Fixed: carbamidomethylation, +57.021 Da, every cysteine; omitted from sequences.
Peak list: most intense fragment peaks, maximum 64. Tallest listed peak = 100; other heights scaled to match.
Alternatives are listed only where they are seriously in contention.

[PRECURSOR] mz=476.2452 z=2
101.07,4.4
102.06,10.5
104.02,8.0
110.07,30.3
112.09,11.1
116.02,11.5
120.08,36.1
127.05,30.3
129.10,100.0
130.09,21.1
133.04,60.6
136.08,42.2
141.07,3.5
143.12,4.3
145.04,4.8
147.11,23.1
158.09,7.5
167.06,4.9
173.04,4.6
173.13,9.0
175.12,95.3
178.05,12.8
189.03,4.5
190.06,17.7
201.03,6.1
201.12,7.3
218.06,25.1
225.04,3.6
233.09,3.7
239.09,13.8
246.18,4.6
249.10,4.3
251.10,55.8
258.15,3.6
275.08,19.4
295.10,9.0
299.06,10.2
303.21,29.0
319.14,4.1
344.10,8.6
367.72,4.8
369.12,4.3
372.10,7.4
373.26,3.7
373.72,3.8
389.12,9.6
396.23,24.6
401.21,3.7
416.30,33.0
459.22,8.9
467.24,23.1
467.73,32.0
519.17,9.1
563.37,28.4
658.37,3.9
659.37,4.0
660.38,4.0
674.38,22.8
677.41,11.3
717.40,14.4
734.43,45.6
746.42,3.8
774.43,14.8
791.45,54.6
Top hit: CGGNFLKR, high, 99%
Modified residues: only the fixed ones
Elemental formula: C40H66N14O11S
Explained intensity: 55%
Protein: Carboxypeptidase Z (CPZ, Q66K79)
Protein positions: 433-440
Taxon: Homo sapiens
Observed mass: 950.476 Da
Peaks accounted for:
175.12 → y1+ +R
303.21 → y2+ +K
416.30 → y3+ +L
563.37 → y4+ +F
677.41 → y5+ +N
734.43 → y6+ +G
367.72 → y6++
791.45 → y7+ +G
396.23 → y7++
218.06 → b2+ +CG
275.08 → b3+ +G
389.12 → b4+ +N
158.09 → y1-NH3+
660.38 → y5-NH3+
717.40 → y6-NH3+
774.43 → y7-NH3+
372.10 → b4-NH3+
519.17 → b5-NH3+
133.04 → a1+
190.06 → a2+
467.24 → prec-H2O++
467.73 → prec-NH3++
319.14 → GNF internal
112.09 → immonium R-NH3
120.08 → immonium F

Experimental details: Biological source: Homo sapiens. Conditions of this sample: material: ejaculated spermatozoa. Proteins were cut into peptides with trypsin. Fragmentation technique: HCD.